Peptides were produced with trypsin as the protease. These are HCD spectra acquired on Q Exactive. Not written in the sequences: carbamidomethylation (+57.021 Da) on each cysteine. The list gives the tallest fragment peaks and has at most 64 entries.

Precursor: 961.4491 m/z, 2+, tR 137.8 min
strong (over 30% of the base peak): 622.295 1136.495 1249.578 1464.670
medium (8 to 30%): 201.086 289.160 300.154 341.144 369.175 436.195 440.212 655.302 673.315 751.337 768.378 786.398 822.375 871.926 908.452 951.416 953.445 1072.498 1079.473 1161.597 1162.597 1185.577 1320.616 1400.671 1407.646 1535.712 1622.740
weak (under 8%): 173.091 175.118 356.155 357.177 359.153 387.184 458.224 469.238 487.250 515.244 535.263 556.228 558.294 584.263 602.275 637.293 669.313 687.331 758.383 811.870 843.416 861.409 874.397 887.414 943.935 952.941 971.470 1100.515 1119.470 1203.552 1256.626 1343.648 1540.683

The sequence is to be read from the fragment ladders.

Precursor (2+) at m/z 961.4491: neutral mass 1920.884 Da.

Reading the y ions from the C-terminus, with water plus a proton (19.018) as the start:
y1 175.118: +156.100 = R
y2 289.160: +114.042 = N
y3 436.195: +147.035 = M(+15.99)
y4 535.263: +99.068 = V
y5 622.295: +87.032 = S
y6 751.337: +129.042 = E
y7 822.375: +71.038 = A
y8 951.416: +129.041 = E
y9 1079.473: +128.057 = Q
y10 1136.495: +57.022 = G
y11 1249.578: +113.083 = L/I
y12 1320.616: +71.038 = A
y13 1407.646: +87.030 = S
y14 1464.670: +57.024 = G
y15 1535.712: +71.042 = A
y16 1622.740: +87.028 = S
Subtracting the last y ion from MH+: 299.15 = possibly L/I + W

The b ions, taken from the N-terminus, build up from a proton (1.007):
b2 201.086: +200.079 = possibly A + E
b3 300.154: +99.068 = V
b4 387.184: +87.030 = S
b5 458.224: +71.040 = A
b6 515.244: +57.020 = G
b7 602.275: +87.031 = S
b8 673.315: +71.040 = A
b9 786.398: +113.083 = L/I
b10 843.416: +57.018 = G
b11 971.470: +128.054 = Q
b12 1100.515: +129.045 = E

That gives [200.079 Da]VSAGSALGQEAESVM(+15.99)NR; these steps do not settle the rest. Mass does not tell L from I, so L stands for either.

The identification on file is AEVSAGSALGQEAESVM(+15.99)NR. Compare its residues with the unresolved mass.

Gap 200.079 -> AE (200.080)
Total: 1920.885 Da calculated, 1920.884 Da from the precursor.

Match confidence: very high
Peak labels:
173.091 → a2
175.118 → y1
201.086 → b2
289.160 → y2
300.154 → b3
369.175 → b4-H2O
387.184 → b4
436.195 → y3
440.212 → b5-H2O
458.224 → b5
487.250 → a6
515.244 → b6
535.263 → y4
558.294 → y5-CH4SO
584.263 → b7-H2O
602.275 → b7
622.295 → y5
655.302 → b8-H2O
673.315 → b8
751.337 → y6
768.378 → b9-H2O
786.398 → b9
811.870 → y16++
822.375 → y7
843.416 → b10
861.409 → y17++
887.414 → y8-CH4SO
951.416 → y8
971.470 → b11
1072.498 → y10-CH4SO
1079.473 → y9
1100.515 → b12
1119.470 → y10-NH3
1136.495 → y10
1185.577 → y11-CH4SO
1249.578 → y11
1320.616 → y12
1343.648 → y13-CH4SO
1400.671 → y14-CH4SO
1407.646 → y13
1464.670 → y14
1535.712 → y15
1622.740 → y16